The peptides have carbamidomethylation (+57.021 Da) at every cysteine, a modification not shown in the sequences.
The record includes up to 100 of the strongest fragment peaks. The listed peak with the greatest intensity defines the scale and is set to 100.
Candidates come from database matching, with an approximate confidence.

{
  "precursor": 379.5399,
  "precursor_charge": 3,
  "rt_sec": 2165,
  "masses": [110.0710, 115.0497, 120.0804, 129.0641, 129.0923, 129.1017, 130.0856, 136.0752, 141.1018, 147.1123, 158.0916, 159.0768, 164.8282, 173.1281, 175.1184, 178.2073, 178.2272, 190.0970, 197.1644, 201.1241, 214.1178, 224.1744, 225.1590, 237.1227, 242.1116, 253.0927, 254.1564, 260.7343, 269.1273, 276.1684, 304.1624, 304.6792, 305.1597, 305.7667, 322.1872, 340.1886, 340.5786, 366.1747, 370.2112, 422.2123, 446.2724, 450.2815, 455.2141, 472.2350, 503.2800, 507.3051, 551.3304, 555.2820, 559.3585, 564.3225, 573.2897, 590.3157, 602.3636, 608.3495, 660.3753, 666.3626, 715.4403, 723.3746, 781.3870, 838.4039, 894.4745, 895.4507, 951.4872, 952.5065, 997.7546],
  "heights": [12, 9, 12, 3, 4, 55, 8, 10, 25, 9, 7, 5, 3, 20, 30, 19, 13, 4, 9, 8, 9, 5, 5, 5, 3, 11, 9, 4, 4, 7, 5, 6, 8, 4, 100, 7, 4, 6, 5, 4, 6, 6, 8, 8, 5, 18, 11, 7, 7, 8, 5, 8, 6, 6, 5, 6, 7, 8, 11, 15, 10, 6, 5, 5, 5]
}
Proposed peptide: KLDDTK(gg)FR
Estimated confidence: 95%
Molecular formula: C49H81N15O16
Share of listed intensity explained: 31%
Bonds covered: 4 of 7
Order taken from the database: K1-D4
Peak identities:
322.1872 → y2
175.1184 → y1
120.0804 → Imm-F
564.3225 → y3
455.2141 → b4-NH3
472.2350 → b4
305.1597 → y2-NH3
340.1886 → b3-NH3
158.0916 → y1-NH3
555.2820 → b5-H2O
573.2897 → b5
225.1590 → b2-NH3
224.1744 → b2-H2O

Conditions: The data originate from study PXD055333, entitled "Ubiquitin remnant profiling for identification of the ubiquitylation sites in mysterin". Sample origin: Homo sapiens. Conditions of this sample: strain: HEK293T; material: cells; genotype: mysterin ATPase mutant (K2426A/K2775A) overexpression; extract: K-ε-GG ubiquitin remnant peptide enrichment. The protease used was trypsin. MS instrument: Orbitrap Fusion Lumos | fragmentation: HCD.